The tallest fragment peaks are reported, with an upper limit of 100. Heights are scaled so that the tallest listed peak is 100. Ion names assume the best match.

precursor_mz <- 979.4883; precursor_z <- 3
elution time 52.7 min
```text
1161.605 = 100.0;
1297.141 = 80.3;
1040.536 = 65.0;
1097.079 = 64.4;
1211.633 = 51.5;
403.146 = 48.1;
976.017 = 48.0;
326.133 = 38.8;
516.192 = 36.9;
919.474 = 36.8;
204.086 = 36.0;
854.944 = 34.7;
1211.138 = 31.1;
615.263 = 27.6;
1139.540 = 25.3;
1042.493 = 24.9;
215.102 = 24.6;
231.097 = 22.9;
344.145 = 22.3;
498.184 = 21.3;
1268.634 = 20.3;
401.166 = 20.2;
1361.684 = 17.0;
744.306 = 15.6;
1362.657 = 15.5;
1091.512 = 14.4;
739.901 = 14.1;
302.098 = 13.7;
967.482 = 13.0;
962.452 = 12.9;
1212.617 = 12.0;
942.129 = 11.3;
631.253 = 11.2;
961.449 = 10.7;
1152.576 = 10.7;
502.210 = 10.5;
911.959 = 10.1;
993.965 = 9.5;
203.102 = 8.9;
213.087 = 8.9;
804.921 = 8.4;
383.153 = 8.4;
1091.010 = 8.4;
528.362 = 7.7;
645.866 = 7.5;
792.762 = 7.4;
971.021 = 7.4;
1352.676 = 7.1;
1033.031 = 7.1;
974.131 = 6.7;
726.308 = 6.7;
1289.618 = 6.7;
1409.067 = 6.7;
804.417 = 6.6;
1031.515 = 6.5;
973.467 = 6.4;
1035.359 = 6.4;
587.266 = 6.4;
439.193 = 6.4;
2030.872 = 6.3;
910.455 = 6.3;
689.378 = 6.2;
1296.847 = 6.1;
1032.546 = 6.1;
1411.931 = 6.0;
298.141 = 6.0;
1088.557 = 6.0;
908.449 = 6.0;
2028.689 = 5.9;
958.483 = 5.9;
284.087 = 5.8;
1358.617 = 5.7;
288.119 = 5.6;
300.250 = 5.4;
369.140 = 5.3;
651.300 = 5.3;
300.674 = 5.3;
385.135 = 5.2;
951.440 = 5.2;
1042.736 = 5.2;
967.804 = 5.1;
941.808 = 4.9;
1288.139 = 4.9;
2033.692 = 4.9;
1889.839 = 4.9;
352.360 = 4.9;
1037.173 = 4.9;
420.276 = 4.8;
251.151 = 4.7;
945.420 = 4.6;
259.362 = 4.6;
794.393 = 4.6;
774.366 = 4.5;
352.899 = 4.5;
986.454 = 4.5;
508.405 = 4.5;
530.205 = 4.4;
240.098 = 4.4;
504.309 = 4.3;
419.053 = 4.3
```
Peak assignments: y4 528.362, y8^2 504.309, y11^2 +GPE 645.866, y12^2 +S 689.378, y13^2 +T 739.901, y14^2 +E 804.417, y15^2 +T 854.944, y16^2 +E 919.474, y17^2 +L 976.017, y18^2 +E 1040.536, y19^2 +L 1097.079, y20^2 +E 1161.605, y21^2 +V 1211.138, y22^2 +D 1268.634, y23^2 +G 1297.141, y24^2 +E 1361.684, y25^3 +T 941.808, b2 +[Acetyl]-AT 215.102, b3 +E 344.145, b4 +G 401.166, b5 +D 516.192, b6 +V 615.263, b7 +E 744.306, y16-H2O^2 910.455, y18-H2O^2 1031.515, y19-NH3^2 1088.557, y20-H2O^2 1152.576, y23-H2O^2 1288.139, y24-H2O^2 1352.676, b3-H2O 326.133, b4-H2O 383.153, b5-H2O 498.184, a6 587.266, internal TE-CO 203.102, internal TE-H2O 213.087, internal TE 231.097, internal EGD-H2O 284.087, internal TEG 288.119, internal EGD 302.098, internal TEGD 403.146, y14^2 iso1 804.921, y21^2 iso1 1211.633
Plausible peptides: {"[Acetyl]-ATEGDVELELETETSGPERPPEKPRK": "very strong"}
Mods: acetylation on the N-terminus; Explained intensity: 68%; Backbone bonds with an ion: 17 of 25; Observed mass: 2935.443 Da; Residues the ladder does not order: G16-E18, R19-E22, K23-K26

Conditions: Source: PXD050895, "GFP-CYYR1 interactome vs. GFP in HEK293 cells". The specimen is from Homo sapiens. Sample conditions: strain: HEK293; material: cell lysate; extract: GFP-Trap affinity pull-down. The peptides come from proteins digested with trypsin. Mass spectrometer Q Exactive HF-X, fragmentation HCD.